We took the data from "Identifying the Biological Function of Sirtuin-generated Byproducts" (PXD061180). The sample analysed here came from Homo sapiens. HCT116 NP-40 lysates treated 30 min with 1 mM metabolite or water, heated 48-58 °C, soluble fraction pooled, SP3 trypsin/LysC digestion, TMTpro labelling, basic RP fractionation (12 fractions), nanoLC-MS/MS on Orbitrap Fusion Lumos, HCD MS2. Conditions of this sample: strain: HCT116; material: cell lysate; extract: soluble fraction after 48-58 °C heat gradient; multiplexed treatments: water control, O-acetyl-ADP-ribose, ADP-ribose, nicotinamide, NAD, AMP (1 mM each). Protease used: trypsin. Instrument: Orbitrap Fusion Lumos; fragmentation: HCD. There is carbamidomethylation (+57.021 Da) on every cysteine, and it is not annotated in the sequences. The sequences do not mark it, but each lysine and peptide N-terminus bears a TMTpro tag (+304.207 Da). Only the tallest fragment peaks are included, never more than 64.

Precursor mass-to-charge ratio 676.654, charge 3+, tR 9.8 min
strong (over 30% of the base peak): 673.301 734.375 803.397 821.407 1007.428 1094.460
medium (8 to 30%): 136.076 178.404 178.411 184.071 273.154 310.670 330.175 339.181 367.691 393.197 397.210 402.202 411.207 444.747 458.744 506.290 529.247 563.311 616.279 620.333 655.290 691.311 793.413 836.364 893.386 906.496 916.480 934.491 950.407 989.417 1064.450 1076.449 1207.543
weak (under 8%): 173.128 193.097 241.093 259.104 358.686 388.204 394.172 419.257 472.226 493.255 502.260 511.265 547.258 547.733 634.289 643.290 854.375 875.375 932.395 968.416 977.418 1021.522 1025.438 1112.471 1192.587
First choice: no reliable match
Observed mass: 2026.940 Da